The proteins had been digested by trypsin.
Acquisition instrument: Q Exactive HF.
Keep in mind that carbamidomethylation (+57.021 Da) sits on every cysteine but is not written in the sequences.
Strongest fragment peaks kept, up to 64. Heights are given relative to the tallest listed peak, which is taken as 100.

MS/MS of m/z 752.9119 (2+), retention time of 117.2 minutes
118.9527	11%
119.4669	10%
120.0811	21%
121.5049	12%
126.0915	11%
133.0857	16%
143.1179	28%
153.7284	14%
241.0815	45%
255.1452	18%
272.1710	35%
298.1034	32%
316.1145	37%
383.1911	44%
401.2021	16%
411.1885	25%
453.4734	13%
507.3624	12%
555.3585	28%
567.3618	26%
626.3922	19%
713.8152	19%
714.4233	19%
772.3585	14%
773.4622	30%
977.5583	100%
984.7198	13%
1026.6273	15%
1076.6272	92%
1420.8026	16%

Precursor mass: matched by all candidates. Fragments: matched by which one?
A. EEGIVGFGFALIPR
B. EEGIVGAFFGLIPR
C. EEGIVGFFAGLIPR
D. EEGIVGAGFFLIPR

Option C.

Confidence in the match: confident, 99%
Ion assignments:
- 120.0811: imm F
- 241.0815: b2-H2O
- 255.1452: y2-NH3
- 272.1710: y2
- 298.1034: b3-H2O
- 316.1145: b3
- 411.1885: b4-H2O
- 555.3585: y5
- 626.3922: y6
- 773.4622: y7
- 977.5583: y9
- 1076.6272: y10